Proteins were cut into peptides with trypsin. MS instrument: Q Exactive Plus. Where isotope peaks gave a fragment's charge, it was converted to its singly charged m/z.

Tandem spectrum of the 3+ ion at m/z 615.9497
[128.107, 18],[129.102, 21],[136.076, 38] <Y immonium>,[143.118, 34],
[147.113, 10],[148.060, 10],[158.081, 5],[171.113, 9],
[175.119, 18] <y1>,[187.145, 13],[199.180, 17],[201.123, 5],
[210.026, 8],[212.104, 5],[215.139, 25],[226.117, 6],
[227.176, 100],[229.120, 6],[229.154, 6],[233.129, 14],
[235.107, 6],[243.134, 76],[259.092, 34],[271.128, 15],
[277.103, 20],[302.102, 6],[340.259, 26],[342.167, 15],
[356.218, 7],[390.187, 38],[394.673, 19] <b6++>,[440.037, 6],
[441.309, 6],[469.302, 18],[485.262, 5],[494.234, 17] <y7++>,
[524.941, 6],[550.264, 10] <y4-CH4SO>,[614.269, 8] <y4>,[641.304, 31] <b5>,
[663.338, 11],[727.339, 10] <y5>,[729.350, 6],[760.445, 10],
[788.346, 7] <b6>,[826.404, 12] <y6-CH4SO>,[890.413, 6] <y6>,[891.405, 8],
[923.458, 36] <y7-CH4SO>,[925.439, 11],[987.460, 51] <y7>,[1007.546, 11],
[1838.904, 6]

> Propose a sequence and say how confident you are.
KWDPNM(ox)APYIYM(ox)ER - firm, 99%